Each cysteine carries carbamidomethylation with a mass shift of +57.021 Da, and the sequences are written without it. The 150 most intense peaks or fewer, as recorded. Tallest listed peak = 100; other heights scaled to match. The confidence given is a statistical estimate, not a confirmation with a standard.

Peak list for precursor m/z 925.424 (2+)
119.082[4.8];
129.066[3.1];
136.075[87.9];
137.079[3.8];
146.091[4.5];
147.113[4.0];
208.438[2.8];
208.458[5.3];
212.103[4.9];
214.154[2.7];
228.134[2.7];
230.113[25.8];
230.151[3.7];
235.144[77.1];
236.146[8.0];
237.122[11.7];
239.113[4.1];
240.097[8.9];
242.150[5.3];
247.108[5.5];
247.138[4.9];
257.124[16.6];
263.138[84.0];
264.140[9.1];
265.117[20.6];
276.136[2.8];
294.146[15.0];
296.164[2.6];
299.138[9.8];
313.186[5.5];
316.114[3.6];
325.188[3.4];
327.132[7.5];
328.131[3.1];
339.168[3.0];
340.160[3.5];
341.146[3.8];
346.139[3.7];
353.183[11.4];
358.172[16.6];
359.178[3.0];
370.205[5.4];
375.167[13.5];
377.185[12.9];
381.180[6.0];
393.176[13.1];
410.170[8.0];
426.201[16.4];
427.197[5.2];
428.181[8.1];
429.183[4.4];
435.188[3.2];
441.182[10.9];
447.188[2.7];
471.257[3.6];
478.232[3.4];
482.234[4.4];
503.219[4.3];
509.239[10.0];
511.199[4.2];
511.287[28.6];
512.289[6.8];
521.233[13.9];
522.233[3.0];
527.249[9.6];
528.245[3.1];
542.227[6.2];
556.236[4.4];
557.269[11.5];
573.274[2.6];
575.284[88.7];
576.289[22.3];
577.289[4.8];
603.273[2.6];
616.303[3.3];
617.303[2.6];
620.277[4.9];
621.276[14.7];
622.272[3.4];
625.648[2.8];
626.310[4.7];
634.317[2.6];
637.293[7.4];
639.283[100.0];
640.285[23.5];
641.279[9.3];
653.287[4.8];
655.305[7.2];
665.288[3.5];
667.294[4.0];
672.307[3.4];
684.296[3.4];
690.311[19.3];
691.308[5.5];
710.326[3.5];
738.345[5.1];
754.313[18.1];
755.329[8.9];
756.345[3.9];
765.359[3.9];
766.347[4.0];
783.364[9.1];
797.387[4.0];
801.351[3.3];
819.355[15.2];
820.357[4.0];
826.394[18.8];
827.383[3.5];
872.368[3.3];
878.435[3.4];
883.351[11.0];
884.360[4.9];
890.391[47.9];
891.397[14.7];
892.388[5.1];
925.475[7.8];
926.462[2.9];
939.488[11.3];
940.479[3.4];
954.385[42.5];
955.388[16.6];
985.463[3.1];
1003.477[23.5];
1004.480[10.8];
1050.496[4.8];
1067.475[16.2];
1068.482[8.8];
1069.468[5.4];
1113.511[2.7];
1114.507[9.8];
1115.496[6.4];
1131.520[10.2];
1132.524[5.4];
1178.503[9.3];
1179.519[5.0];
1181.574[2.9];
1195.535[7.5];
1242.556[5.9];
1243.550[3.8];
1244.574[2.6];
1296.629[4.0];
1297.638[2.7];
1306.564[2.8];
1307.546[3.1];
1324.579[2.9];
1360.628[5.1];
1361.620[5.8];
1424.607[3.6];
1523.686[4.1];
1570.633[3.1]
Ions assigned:
ion	m/z
immonium Y	136.08
immonium Y 13C	137.08
y1	147.11
int TQ-H2O	212.10
int QI-CO	214.15
int TQ	230.11
y2-CH4SO	230.15
a2	235.14
a2 13C	236.15
int YT-CO	237.12
int QI	242.15
int YT-H2O	247.11
int QQ	257.12
b2	263.14
b2 13C	264.14
int YT	265.12
y2-H2O	276.14
y2	294.15
int YY-CO	299.14
int QIA	313.19
int AED	316.11
int YY	327.13
int TQQ-H2O	340.16
int TQQ	358.17
int TQQ 13C	359.18
int QQI	370.21
int YTQ-H2O	375.17
y3-CH4SO	377.19
int YTQ	393.18
int YYT-H2O	410.17
b3	426.20
int YYT	428.18
int YYT 13C	429.18
y3	441.18
int TQQI	471.26
y4-CH4SO	478.23
b4-H2O	509.24
int YTQQ	521.23
int YTQQ 13C	522.23
b4	527.25
y4	542.23
int YYTQ	556.24
y5-CH4SO	575.28
y5-CH4SO 13C	576.29
y5-CH4SO 13C2	577.29
y5-H2O	621.28
b5-H2O	637.29
y5	639.28
y5 13C	640.29
y11-H2O(2+)	653.29
b5	655.31
y6-CH4SO	690.31
y6-CH4SO 13C	691.31
y6	754.31
b6-H2O	765.36
b6-NH3	766.35
b6	783.36
y7-CH4SO	819.36
y7-CH4SO 13C	820.36
b7-H2O	878.44
y7	883.35
y7 13C	884.36
y8-CH4SO	890.39
y8-CH4SO 13C	891.40
y8	954.39
y8 13C	955.39
y9-CH4SO	1003.48
y9-CH4SO 13C	1004.48
y9	1067.48
y9 13C	1068.48
y10-NH3	1178.50
y10	1195.54
y11-NH3	1306.56
Proposed peptides:
* VYYTQQIAEDPTM[Oxidation]M[Oxidation]K [secure]
Chemical formula: C80H124N18O28S2 | Matched intensity: 75% | Neutral mass: 1848.833 Da

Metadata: Enzyme: trypsin. Instrument = Q Exactive; fragmentation = HCD.